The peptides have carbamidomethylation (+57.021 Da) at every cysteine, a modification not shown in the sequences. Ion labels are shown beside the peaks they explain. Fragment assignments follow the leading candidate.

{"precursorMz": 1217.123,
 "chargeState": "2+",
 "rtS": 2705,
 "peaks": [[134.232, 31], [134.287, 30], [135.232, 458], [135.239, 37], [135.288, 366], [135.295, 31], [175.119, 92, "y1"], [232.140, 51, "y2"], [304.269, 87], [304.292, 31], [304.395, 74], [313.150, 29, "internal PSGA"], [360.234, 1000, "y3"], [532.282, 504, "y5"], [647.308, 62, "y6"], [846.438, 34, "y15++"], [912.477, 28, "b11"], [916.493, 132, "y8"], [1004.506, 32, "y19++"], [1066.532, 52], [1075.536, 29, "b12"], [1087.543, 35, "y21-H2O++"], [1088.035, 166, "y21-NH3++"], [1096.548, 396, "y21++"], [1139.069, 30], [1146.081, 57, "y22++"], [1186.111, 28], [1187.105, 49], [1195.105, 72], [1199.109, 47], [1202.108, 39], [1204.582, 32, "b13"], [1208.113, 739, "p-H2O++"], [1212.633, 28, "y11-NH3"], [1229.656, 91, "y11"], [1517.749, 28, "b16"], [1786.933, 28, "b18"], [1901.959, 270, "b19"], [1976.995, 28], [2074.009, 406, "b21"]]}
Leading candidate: AAVPSGASTGIYEALELRDGDKGR
Probability correct: 99%
Formula: C103H169N31O37
Calculated monoisotopic mass: 2432.2296 Da
Explained intensity: 74%
Bonds covered: 13 of 23
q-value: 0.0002
Species: Homo sapiens
Residues whose order the peaks leave open: P4-S5, G6-T9, G10-I11, A14-E16, L17-R18, G20-D21

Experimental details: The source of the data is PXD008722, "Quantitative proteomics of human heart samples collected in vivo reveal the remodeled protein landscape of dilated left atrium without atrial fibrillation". Source species: Homo sapiens. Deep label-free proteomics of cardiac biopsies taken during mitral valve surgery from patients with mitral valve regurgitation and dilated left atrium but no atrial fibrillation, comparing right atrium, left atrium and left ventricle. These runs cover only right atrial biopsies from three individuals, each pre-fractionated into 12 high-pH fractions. Recorded for this sample: material: right atrium biopsy; clinical group: mitral valve regurgitation; fraction: 3. Proteins were digested with trypsin. Measured on Q Exactive (HCD).